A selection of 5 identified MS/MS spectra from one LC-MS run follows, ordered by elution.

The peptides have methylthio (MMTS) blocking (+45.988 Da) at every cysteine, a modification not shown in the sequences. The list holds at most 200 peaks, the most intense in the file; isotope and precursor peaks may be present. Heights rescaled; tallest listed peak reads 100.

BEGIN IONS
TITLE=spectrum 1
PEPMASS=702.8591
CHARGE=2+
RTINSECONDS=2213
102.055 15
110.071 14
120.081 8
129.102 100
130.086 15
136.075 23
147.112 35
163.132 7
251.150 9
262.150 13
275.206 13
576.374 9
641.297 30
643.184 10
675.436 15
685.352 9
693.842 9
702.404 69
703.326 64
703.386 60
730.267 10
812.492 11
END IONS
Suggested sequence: EGYENHVSTLKK
Confidence: high
Cleavages seen: 5 of 11 | Protein: Anthranilate synthase component 1 (TRP2, P00899) | Position in protein: 231-242 | Taxon: Saccharomyces cerevisiae
Labelled peaks:
- y1, 147.112
- y2, 275.206
- y5, 576.374
- y6, 675.436
- y7, 812.492
- b6, 730.267
- y1-H2O, 129.102
- y1-NH3, 130.086
- a1, 102.055
- prec-H2O 2+, 693.842
- immonium H, 110.071
- immonium Y, 136.075

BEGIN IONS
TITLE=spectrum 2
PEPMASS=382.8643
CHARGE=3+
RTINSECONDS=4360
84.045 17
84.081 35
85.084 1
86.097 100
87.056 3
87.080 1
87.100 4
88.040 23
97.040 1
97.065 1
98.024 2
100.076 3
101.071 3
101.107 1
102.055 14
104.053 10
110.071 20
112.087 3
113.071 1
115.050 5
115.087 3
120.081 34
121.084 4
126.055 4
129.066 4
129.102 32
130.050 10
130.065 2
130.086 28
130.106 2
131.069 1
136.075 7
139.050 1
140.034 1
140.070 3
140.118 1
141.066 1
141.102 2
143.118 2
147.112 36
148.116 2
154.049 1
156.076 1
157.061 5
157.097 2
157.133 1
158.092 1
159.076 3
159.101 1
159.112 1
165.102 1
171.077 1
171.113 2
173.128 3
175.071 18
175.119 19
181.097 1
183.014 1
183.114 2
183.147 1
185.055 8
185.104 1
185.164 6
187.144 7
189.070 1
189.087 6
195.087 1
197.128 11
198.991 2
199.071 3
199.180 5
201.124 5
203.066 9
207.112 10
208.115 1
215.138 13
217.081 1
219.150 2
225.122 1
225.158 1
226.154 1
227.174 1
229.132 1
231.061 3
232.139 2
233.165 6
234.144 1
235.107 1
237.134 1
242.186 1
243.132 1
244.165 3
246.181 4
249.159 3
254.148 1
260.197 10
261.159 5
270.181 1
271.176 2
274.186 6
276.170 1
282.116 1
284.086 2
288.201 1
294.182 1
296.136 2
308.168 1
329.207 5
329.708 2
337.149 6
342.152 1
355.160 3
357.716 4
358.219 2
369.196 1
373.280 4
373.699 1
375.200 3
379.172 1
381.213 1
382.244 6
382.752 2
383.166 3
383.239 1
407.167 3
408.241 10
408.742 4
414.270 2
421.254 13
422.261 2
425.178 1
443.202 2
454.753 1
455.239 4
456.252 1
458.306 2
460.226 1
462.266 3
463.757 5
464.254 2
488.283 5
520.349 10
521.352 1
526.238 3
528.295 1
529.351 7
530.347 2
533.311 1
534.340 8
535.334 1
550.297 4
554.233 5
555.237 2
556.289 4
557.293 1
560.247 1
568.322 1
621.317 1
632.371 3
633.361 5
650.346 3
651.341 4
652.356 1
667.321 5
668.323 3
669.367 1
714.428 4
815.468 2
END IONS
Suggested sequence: DSETGHFLLK
Confidence: very high
Cleavages seen: 8 of 9 | Protein: Regulatory protein SWI6 (SWI6, P09959) | Position in protein: 23-32 | Taxon: Saccharomyces cerevisiae
Labelled peaks:
- y1, 147.112
- y2, 260.197
- y3, 373.280
- y3 2+, 187.144
- y4, 520.349
- y5 2+, 329.207
- y6, 714.428
- y6 2+, 357.716
- y7, 815.468
- y7 2+, 408.241
- b2, 203.066
- y1-H2O, 129.102
- y1-NH3, 130.086
- y2-H2O, 242.186
- y8-H2O 2+, 463.757
- b2-H2O, 185.055
- a1, 88.040
- a2, 175.071
- int TG-H2O, 141.066
- int TG, 159.076
- int SE-CO, 189.087
- int GH, 195.087
- int SE-H2O, 199.071
- int LL-CO, 199.180
- int SE, 217.081
- int LL, 227.174
- int FL-CO, 233.165
- int FL, 261.159
- int TGH, 296.136
- int GHF, 342.152
- int ETGH, 425.178
- int TGHF, 443.202
- int GHFL, 455.239
- immonium E-H2O, 84.045
- immonium K-NH3, 84.081
- immonium L/I, 86.097
- immonium K, 101.107
- immonium E, 102.055
- immonium H, 110.071
- immonium F, 120.081
- immonium K-NH3 M+1, 85.084
- immonium L/I M+1, 87.100
- immonium F M+1, 121.084
- y1 M+1, 148.116
- y5 2+ M+1, 329.708
- y6 2+ M+1, 358.219
- y7 2+ M+1, 408.742
- y8-H2O 2+ M+1, 464.254
- y4 M+1, 521.352

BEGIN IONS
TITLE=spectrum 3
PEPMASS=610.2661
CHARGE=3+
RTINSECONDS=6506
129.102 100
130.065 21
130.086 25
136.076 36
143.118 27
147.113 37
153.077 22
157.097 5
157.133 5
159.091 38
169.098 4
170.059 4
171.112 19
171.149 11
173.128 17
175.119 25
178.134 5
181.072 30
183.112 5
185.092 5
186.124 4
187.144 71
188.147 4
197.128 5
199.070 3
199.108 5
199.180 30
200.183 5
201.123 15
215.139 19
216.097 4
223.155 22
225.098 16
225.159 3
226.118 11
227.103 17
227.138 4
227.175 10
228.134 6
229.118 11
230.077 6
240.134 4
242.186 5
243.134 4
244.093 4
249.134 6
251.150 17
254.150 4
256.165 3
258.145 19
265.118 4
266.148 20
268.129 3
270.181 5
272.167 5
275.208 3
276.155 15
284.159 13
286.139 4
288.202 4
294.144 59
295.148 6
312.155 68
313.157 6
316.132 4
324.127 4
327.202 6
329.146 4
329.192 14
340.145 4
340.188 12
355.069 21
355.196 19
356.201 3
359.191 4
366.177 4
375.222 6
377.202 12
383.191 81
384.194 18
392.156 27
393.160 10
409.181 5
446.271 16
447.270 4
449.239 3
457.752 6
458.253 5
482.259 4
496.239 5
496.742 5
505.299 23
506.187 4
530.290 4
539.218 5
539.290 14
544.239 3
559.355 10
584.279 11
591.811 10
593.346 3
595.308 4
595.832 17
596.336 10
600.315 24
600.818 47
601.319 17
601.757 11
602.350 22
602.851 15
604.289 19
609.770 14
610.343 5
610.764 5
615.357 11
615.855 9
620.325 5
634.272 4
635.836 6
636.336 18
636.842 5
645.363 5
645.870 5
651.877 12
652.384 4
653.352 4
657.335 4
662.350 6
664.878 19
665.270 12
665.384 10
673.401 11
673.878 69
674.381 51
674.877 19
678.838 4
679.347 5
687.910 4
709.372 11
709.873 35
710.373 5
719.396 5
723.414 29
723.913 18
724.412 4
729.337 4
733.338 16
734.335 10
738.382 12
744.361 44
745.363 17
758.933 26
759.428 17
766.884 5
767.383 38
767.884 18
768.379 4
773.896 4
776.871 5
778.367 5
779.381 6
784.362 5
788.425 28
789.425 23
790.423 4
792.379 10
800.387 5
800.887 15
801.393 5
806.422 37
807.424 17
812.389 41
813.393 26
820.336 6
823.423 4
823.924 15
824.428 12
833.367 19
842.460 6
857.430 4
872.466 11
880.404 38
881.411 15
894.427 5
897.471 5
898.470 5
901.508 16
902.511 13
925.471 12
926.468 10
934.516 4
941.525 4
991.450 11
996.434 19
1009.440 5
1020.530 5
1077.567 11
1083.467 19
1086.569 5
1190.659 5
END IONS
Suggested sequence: LKDCQWEFENDVEK
Confidence: high
Cleavages seen: 9 of 13 | Protein: Leucine aminopeptidase 2 (LAP2, Q10740) | Position in protein: 271-284 | Taxon: Saccharomyces cerevisiae
Labelled peaks:
- y1, 147.113
- y2, 276.155
- y3, 375.222
- y5, 604.289
- y6, 733.338
- y7, 880.404
- y8, 1009.440
- b2, 242.186
- b5, 634.272
- y1-H2O, 129.102
- y1-NH3, 130.086
- y2-H2O, 258.145
- b2-NH3, 225.159
- b3-NH3, 340.188
- immonium W, 159.091
- y6 M+1, 734.335
- y7 M+1, 881.411

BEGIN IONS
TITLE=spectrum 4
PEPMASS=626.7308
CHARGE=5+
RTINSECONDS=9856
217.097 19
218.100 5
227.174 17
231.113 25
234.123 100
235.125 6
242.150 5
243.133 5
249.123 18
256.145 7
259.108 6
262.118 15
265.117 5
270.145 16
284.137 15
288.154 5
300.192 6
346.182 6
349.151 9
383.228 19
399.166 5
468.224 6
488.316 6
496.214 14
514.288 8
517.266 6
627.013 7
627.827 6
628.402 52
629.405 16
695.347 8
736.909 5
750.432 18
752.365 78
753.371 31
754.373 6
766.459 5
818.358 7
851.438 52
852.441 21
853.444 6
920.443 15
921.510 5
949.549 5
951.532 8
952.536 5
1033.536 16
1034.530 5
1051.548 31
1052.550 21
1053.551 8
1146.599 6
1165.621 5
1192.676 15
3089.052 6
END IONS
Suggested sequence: NFPWDNTGDKLSAAIGHILQWHPTLLGK
Confidence: high
Cleavages seen: 7 of 27 | Protein: Probable alpha-1,6-mannosyltransferase MNN11 (MNN11, P46985) | Position in protein: 328-355 | Taxon: Saccharomyces cerevisiae
Labelled peaks:
- y6, 628.402
- y7 2+, 383.228
- y8, 951.532
- y10, 1192.676
- y13 2+, 750.432
- y17 2+, 921.510
- b2, 262.118
- y3-NH3, 300.192
- a2, 234.123
- int AIG, 242.150
- int PWD, 399.166
- a2 M+1, 235.125
- y6 M+1, 629.405
- y8 M+1, 952.536

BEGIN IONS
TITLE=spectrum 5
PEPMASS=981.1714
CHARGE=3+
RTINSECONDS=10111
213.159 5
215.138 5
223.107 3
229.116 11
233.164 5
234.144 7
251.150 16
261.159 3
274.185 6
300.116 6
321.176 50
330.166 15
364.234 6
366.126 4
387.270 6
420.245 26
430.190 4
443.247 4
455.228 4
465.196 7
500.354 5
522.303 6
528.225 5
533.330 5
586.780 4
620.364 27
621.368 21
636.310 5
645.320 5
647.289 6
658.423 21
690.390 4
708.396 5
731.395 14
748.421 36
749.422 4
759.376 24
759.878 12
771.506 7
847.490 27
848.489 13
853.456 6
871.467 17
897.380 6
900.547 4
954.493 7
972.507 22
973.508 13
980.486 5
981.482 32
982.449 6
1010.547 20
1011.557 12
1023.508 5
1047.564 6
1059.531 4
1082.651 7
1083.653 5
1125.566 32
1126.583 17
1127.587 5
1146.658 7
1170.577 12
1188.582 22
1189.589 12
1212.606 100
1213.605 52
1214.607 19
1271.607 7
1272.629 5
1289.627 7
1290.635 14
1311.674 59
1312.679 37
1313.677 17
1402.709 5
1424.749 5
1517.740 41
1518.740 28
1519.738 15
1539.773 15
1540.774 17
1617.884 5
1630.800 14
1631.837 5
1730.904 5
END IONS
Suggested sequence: IHLGTVSYTSETLDIVSDYVQSLVSSK
Confidence: very high
Cleavages seen: 22 of 26 | Protein: Phospholipid-transporting ATPase NEO1 (NEO1, P40527) | Position in protein: 518-544 | Taxon: Saccharomyces cerevisiae
Labelled peaks:
- y2, 234.144
- y3, 321.176
- y4, 420.245
- y5, 533.330
- y6, 620.364
- y7, 748.421
- y8, 847.490
- y9, 1010.547
- y10, 1125.566
- y11, 1212.606
- y12, 1311.674
- y13, 1424.749
- y14, 1539.773
- b2, 251.150
- b3, 364.234
- b5, 522.303
- b7, 708.396
- b8, 871.467
- b9, 972.507
- b10, 1059.531
- b11, 1188.582
- b12, 1289.627
- b12 2+, 645.320
- b13, 1402.709
- b14, 1517.740
- b14 2+, 759.376
- b15, 1630.800
- y7-NH3, 731.395
- b7-H2O, 690.390
- b8-H2O, 853.456
- b9-H2O, 954.493
- b11-H2O, 1170.577
- b12-H2O, 1271.607
- b12-H2O 2+, 636.310
- int IV, 213.159
- int TL, 215.138
- int LD, 229.116
- int TLD, 330.166
- int SDY, 366.126
- int TLDI, 443.247
- int VSDY, 465.196
- y6 M+1, 621.368
- y7 M+1, 749.422
- b14 2+ M+1, 759.878
- y8 M+1, 848.489
- b9 M+1, 973.508
- y9 M+1, 1011.557
- b11 M+1, 1189.589
- y11 M+1, 1213.605
- y11 M+2, 1214.607
- y12 M+1, 1312.679
- y12 M+2, 1313.677
- b14 M+1, 1518.740
- b14 M+2, 1519.738
- y14 M+1, 1540.774

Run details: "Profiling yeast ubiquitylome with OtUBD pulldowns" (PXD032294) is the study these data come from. Taxonomy: Saccharomyces cerevisiae. The sample: material: whole cell lysate, affinity pulldown eluate; medium: YPD; time: mid-exponential phase. Enzymatic digestion was performed using trypsin. Recorded on Q Exactive.